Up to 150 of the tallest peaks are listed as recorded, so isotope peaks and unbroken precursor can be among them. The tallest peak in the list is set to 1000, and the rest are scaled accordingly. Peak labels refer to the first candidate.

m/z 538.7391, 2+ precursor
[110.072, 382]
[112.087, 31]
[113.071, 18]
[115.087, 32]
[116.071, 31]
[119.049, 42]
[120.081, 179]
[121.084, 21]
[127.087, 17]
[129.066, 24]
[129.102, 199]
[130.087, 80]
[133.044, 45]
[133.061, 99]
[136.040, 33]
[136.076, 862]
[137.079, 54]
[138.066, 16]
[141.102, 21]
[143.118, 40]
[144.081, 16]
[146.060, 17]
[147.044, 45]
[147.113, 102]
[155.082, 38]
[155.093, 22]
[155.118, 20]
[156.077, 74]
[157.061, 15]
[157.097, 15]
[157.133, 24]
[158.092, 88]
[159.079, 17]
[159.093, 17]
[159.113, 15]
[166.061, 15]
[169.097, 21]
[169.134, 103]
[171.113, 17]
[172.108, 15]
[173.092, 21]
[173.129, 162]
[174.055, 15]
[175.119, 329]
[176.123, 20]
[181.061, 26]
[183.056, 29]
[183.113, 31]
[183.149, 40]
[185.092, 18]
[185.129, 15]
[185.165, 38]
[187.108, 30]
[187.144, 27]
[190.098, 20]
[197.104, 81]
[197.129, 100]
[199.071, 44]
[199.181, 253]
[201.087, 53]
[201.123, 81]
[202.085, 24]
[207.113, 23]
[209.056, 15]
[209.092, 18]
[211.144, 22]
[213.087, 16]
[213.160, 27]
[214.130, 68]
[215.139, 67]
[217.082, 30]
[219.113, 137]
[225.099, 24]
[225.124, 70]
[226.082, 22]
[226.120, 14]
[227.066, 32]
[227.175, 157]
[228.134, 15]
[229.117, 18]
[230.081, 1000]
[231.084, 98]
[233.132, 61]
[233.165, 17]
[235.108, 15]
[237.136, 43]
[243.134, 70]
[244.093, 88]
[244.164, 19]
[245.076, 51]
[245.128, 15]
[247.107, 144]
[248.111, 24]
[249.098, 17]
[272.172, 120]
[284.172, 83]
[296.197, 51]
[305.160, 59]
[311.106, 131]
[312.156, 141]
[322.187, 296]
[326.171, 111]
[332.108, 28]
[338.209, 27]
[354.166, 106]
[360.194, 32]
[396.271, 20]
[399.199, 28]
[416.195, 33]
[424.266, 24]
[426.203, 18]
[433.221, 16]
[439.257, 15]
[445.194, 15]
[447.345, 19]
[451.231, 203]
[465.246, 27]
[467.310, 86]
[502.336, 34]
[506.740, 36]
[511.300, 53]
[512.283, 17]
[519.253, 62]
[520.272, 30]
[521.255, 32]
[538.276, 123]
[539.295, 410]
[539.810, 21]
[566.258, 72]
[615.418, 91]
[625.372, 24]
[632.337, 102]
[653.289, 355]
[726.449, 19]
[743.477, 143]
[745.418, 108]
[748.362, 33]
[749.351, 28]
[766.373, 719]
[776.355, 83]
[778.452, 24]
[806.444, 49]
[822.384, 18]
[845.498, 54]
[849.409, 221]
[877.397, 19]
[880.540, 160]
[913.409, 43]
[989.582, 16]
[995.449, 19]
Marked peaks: R-NH3 immonium (112.09) | F immonium (120.08) | F immonium iso1 (121.08) | Y immonium (136.08) | Y immonium iso1 (137.08) | y1-NH3 (158.09) | y1 (175.12) | y1 iso1 (176.12) | b2-CH4SO (247.11) | b2-CH4SO iso1 (248.11) | y2-NH3 (305.16) | b2 (311.11) | y2 (322.19) | int. SDE (332.11) | b3-CH4SO (360.19) | y3-H2O (433.22) | int. LSDE (445.19) | y3 (451.23) | precursor-CH4SO 2+ (506.74) | y4 (566.26) | y5 (653.29) | y6-H2O (748.36) | y6-NH3 (749.35) | y6 (766.37) | y7-CH4SO (849.41) | y7 (913.41)
Candidate sequences: {"YM[Oxidation]LSDEFR": "99%"}
Modified residues: oxidation on M2
Calculated monoisotopic mass: 1075.4644 Da
Precursor error: -0.7 ppm
Backbone bonds with an ion: 7 of 7

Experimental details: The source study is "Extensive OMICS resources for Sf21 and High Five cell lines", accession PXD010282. Species in the dataset: Spodoptera frugiperda and Trichoplusia ni. The protein sample was treated with trypsin for digestion. The peak lists were processed by MaxQuant, which moves fragments of known charge to their 1+ m/z.